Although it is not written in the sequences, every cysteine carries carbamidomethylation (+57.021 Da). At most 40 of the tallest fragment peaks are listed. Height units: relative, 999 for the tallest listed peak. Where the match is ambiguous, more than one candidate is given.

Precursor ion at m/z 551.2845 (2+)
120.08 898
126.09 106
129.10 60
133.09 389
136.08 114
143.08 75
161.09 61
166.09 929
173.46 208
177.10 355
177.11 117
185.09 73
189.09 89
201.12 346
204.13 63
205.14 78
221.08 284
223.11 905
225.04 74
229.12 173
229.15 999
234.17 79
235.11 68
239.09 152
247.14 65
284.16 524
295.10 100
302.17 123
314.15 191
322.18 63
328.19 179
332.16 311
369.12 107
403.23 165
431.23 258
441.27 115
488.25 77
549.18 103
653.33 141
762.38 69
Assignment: STIFPSFVGF
Match probability: 99%
Modifications: none
Elemental formula: C55H76N10O14
Mass error: +0.2 ppm
Matched intensity: 52%
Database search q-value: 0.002
Order not shown by the fragments: S1-T2, P5-F7
Ions assigned:
120.08 imm(F)
161.09 a2
166.09 y1
185.09 int(PS)
189.09 b2
223.11 y2
235.11 int(SF)
247.14 int(FV)
284.16 b3-H2O
302.17 b3
314.15 int(FPS-H2O)
322.18 y3
332.16 int(FPS)
431.23 b4-H2O
488.25 int(PSFVG)
653.33 y6
762.38 b7-H2O

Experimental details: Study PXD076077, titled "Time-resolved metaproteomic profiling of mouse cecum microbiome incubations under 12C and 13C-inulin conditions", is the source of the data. Digest: trypsin. The mass spectrometer used was Orbitrap Fusion, with HCD as the fragmentation method.